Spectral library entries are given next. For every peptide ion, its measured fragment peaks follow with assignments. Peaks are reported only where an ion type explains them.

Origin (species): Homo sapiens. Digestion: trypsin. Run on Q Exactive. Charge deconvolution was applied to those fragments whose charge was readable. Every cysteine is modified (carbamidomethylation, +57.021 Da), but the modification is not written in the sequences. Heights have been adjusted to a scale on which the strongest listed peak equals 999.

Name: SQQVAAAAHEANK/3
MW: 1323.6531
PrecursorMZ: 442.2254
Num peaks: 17
101.071 186 immonium Q
102.055 206 immonium E
110.071 795 immonium H
129.102 999 y1-H2O
130.085 289 y1-NH3
147.111 366 y1
198.087 76 b2-H2O
199.070 126 b2-NH3
216.096 304 b2
406.204 258 y8++
555.277 64 y11++
598.287 101 y5
669.331 114 y6
740.363 144 y7
811.406 145 y8
882.429 184 y9
1091.546 533 y11-H2O
Match confidence: very likely
Other candidates: SQQVAAAAHENAK, long shot

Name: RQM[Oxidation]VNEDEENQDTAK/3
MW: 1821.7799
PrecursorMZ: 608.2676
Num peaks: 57
101.071 35 immonium Q
102.055 737 immonium E
112.087 129 immonium R-NH3
129.102 221 y1-H2O
130.085 124 y1-NH3
147.112 292 y1
199.069 73 int DT-H2O
214.118 84 int VN
216.097 49 int NE-CO
216.604 442 b3++
217.081 78 int DT
218.149 223 y2
226.082 160 int NE-H2O
227.066 122 int ED-H2O
244.092 145 int NE
245.076 228 int ED
285.169 58 b2
319.198 114 y3
323.159 39 b5++
356.109 40 int EDE-H2O
358.135 51 int NQD
359.117 73 int NED
368.204 42 b3-CH4SO
374.118 72 int EDE
379.169 116 b6-NH3++
416.213 54 y4-H2O
432.200 987 b3
434.223 384 y4
436.679 77 b7-NH3++
459.179 64 int NQDT
467.268 68 b4-CH4SO
501.205 55 b8-NH3++
503.273 651 a4
531.267 999 b4
544.266 42 y5-H2O
545.253 267 y5-NH3
562.279 451 y5
581.309 210 b5-CH4SO
645.310 650 b5
659.298 155 y6-NH3
676.322 678 y6
774.352 503 b6
787.353 92 y7-H2O
788.345 59 y7-NH3
805.364 553 y7
825.375 133 b7-CH4SO
872.352 108 b7-NH3
889.381 610 b7
916.399 181 y8-H2O
934.406 605 y8
954.416 135 b8-CH4SO
1000.410 42 b8-H2O
1018.426 377 b8
1031.425 68 y9-H2O
1032.407 76 y9-NH3
1049.431 560 y9
1147.456 96 b9
Match confidence: near certain